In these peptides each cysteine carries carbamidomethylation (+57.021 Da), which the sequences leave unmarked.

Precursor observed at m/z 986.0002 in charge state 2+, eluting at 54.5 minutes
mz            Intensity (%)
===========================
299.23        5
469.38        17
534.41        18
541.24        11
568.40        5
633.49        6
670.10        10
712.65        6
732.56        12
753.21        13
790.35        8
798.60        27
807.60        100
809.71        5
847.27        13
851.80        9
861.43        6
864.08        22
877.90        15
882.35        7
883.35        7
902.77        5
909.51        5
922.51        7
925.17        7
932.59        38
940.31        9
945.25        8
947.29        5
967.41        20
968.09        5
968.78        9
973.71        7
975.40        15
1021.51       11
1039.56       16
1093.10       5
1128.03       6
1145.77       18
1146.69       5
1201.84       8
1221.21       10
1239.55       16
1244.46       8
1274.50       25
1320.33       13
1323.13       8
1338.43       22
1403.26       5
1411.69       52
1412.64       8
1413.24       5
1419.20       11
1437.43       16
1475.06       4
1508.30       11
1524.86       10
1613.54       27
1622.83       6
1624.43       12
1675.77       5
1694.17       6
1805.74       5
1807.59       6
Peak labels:
ion	m/z
y5	534.41
b5	568.40
y6	633.49
y7	732.56
y15-H2O²⁺ or a7	798.60
y15²⁺	807.60
y8	861.43
y16²⁺	864.08
b8-H2O	922.51
y9	932.59
b8	940.31
b9-H2O	1021.51
b9	1039.56
y11	1145.77
y11 M+1	1146.69
b11	1239.55
y12	1274.50
b12	1338.43
b13	1437.43
y15	1613.54
b15	1622.83
b16-H2O	1675.77
Sequences that fit: {"EDLPLEENVAEVVANAMK": "fairly confident, 90%"}
Modified residues: none
Formula: C84H139N21O31S
Intensity explained: 51%
Bond coverage: 12 of 17
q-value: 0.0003

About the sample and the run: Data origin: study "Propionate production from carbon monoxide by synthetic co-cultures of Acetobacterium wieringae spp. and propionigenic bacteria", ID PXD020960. The study's record names Acetobacterium wieringae and Anaerotignum neopropionicum DSM 3847. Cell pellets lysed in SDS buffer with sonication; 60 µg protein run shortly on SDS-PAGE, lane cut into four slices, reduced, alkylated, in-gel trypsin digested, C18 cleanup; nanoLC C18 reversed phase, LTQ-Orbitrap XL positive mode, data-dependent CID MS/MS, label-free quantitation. The sample was digested using trypsin. Fragmentation method: CID. Fragments were measured at unit resolution, so match them within 0.5 m/z.